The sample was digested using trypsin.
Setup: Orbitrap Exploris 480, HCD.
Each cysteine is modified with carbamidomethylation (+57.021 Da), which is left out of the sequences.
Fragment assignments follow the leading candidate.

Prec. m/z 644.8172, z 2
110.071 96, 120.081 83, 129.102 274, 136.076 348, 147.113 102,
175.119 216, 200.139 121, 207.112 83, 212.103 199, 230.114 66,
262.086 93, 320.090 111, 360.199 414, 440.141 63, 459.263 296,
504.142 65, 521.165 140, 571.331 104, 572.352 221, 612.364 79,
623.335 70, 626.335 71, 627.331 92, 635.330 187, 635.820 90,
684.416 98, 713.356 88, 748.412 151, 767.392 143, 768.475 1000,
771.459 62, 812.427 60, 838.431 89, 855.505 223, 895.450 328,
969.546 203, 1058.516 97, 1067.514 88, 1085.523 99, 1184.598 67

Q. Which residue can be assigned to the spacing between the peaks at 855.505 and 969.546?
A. It works out to 114.041, which fits asparagine (N) (residue mass 114.043).

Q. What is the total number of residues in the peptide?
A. 13 amino acid residues.

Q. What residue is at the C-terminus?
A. That is arginine (R).

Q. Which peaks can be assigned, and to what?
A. [(175.119, "y1 +R"), (360.199, "y4 +GGA"), (459.263, "y5 +V"), (572.352, "y6 +L"), (768.475, "y8 +PV"), (855.505, "y9 +S"), (969.546, "y10 +N"), (320.090, "b3 +GDM[Oxidation]"), (521.165, "b5 +NS"), (504.142, "b5-NH3"), (262.086, "internal-M[Oxidation]N")]

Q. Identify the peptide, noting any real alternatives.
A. GDM[Oxidation]NSPVLVGGAR
How sure: 0.99
Further peaks fit a co-eluting peptide: ASAYGAGSYEIAK/2 at m/z 644.31, with y1 147.113, b3 230.114, y5 623.335, y7 767.392, y8 838.431, y9 895.450, y10 1058.516